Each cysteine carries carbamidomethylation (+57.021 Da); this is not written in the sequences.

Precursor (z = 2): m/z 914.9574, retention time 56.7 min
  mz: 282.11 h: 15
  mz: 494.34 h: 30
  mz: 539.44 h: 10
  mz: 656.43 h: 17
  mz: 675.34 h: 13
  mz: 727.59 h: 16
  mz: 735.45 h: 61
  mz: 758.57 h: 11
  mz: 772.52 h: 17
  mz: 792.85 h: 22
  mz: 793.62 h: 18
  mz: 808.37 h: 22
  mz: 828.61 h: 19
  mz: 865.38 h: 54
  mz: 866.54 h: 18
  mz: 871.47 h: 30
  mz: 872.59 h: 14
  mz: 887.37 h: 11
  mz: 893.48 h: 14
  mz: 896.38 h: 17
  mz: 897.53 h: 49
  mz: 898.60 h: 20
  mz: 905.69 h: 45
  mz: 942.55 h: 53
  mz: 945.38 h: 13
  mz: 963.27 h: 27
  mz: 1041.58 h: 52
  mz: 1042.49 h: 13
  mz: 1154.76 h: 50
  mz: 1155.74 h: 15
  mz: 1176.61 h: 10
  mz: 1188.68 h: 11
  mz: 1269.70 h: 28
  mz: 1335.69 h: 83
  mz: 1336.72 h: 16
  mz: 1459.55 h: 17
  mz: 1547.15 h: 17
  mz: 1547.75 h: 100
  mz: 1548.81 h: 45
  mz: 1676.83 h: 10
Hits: {"MLDAEDIVNTAR(+6)PDEK(+6)": "confident"}
PTMs: a heavy SILAC label on R12 and a heavy SILAC label on K16
Monoisotopic mass: 1827.9075 Da
Error: -4.0 ppm
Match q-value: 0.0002
Species: Mus musculus
Measured neutral mass: 1827.900 Da
Residues whose order the peaks leave open: M1-L2, A4-E5, P13-D14
Ion assignments: 282.11 is y(2); 494.34 is y(4); 656.43 is y(5); 727.59 is y(6); 828.61 is y(7); 942.55 is y(8); 1041.58 is y(9); 1154.76 is y(10); 1269.70 is y(11); 735.45 is y(13) 2+; 792.85 is y(14) 2+; 675.34 is b(6); 887.37 is b(8); 1335.69 is b(12); 1547.75 is b(14); 1676.83 is b(15); 905.69 is parent-H2O 2+; 1042.49 is y(9) iso1; 1155.74 is y(10) iso1; 1336.72 is b(12) iso1; 1548.81 is b(14) iso1

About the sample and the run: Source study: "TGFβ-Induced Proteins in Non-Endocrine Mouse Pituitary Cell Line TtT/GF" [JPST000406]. In terms of species, the sample is from Mus musculus. Sample details: strain: TtT/GF; material: cultured cells; silac mix: vehicle (light) and TGFβ (heavy); fraction: fraction 3. The proteins had been digested by trypsin. Acquired on LTQ Orbitrap. Fragment masses are of low resolution, good to about 0.5 m/z.